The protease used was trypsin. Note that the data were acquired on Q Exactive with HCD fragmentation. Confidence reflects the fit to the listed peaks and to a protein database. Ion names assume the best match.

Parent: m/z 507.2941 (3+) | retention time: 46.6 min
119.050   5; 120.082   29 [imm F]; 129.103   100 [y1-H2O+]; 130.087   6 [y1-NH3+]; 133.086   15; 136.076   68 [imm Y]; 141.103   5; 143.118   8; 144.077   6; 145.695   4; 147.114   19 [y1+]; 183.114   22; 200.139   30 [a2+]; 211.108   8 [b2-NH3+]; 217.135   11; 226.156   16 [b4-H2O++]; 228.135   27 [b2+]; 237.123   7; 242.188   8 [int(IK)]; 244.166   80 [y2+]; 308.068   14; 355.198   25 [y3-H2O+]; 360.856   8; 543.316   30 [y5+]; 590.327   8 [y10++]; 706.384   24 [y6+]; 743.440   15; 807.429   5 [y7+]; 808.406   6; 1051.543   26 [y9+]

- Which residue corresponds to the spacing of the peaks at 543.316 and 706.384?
  The gap equals 163.068 and corresponds to tyrosine (Y), which has a residue mass of 163.063.

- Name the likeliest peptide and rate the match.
  LNIKPFTYGLEPK
Reliability: very strong
Could also be: none found

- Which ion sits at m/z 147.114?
  Assignment for m/z 147.114: y1+, i.e. the last residue (K), charge 1+.

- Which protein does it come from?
  Large ribosomal subunit protein uL10 (rplp0, P22685), residues 177 to 189.